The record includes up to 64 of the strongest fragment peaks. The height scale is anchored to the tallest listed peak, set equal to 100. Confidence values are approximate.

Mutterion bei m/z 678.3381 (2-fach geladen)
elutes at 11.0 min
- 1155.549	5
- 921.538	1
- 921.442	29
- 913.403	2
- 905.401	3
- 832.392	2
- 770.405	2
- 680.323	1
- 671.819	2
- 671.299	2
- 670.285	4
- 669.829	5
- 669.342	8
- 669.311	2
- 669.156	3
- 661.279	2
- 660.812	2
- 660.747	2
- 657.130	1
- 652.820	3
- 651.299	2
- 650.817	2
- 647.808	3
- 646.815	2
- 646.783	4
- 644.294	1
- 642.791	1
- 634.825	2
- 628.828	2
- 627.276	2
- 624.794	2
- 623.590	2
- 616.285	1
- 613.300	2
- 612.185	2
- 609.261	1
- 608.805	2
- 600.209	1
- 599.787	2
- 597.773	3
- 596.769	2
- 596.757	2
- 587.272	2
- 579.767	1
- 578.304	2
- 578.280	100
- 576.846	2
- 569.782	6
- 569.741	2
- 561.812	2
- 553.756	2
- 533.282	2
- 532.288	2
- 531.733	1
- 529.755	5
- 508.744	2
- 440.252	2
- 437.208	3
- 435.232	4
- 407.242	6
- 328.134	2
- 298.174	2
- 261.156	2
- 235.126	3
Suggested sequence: SIPHPGYSQQNK
Confidence in the match: 0.99
PTMs: none
Calculated mass: 1354.6630 Da
Mass error: -1.0 ppm
Bonds covered: 6 of 11
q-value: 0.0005
Source protein: Peptidase S1 domain-containing protein (LOC505658, A0AAA9TPH0)
Protein positions: 161-172
Observed mass: 1354.662 Da
Order not fixed by the main ion series: G6-Q10, N11-K12
Fragment matches: 578.280: y10 2+, 921.442: y8, 407.242: a4, 1155.549: y10, 669.829: p-NH3 2+, 529.755: y9 2+, 435.232: b4, 587.272: y5-NH3, 532.288: b5, 298.174: b3, 634.825: y11 2+, 261.156: y2, 596.769: b11-NH3 2+

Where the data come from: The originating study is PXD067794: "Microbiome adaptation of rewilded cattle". Taxonomy: Bos taurus. Experimental condition: material: feces; setting: rewilded free-ranging herd, forest and coastal foraging; extract: microbial cell protein, in-gel tryptic digest. Proteolytic enzyme: trypsin. Instrument = timsTOF Pro.